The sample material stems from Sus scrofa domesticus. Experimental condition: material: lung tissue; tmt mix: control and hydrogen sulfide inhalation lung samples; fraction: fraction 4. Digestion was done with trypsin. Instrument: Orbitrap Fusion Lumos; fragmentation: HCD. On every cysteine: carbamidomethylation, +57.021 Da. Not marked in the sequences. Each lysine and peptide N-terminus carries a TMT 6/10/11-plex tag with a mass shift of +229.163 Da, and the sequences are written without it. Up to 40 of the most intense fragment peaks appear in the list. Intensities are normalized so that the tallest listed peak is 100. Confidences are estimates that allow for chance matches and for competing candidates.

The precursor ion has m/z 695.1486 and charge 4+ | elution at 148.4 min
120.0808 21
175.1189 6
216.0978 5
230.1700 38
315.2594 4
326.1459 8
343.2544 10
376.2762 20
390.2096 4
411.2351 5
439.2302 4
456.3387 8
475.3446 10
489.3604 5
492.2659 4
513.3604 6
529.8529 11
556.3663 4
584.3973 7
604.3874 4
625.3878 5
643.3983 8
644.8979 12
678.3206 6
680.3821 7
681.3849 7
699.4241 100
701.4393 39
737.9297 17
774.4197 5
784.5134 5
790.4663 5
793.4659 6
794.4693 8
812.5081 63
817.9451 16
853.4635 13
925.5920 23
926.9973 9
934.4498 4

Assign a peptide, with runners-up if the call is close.
- ILGADLIFACGETEKPEVK (secure)

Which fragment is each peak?
m/z 376.2762: y1
m/z 475.3446: y2
m/z 604.3874: y3
m/z 701.4393: y4
m/z 529.8529: y5 2+
m/z 644.8979: y7 2+
m/z 737.9297: y9 2+
m/z 817.9451: y10 2+
m/z 853.4635: y11 2+
m/z 926.9973: y12 2+
m/z 343.2544: b1
m/z 456.3387: b2
m/z 513.3604: b3
m/z 584.3973: b4
m/z 699.4241: b5
m/z 812.5081: b6
m/z 925.5920: b7
m/z 315.2594: a1
m/z 784.5134: a6
m/z 120.0808: imm F
m/z 230.1700: intact tag

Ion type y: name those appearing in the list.
y1, y2, y3, y4, y5, y7, y9, y10, y11 and y12.

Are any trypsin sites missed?
There are none.

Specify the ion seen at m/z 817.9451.
m/z 817.9451 is assigned as y10 2+, that is, the last 10 residues (CGETEKPEVK), charge 2+.

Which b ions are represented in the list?
b1, b2, b3, b4, b5, b6 and b7.